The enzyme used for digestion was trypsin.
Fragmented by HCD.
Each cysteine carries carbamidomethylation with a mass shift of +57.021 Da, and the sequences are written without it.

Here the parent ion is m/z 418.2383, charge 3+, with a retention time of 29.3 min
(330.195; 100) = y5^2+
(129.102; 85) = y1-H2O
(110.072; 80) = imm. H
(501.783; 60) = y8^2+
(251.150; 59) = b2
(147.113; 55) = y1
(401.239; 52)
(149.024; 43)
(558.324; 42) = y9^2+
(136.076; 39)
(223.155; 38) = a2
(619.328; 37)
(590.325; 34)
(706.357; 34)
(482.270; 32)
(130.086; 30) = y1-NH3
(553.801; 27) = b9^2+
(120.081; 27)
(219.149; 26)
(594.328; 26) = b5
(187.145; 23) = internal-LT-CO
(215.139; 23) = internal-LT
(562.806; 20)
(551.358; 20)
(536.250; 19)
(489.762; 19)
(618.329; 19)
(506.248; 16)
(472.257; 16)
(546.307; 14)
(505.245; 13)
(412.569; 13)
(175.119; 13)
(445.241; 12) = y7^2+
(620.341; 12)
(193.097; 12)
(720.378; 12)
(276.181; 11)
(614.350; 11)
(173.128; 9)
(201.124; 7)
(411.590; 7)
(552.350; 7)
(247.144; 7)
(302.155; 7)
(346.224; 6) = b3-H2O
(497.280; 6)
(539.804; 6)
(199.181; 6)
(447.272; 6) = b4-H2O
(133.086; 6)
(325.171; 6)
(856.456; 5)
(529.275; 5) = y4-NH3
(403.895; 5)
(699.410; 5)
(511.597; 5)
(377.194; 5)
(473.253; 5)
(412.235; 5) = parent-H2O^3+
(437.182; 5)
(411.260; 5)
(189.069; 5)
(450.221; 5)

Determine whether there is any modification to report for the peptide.
Nope.

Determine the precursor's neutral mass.
1251.693 Da, from (m/z − 1.00728) × 3.

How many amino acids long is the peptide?
Residue count: 10.

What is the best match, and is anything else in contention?
HLLTEIRNEK
Estimated confidence: 99%

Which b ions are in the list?
b2, b5 and b9.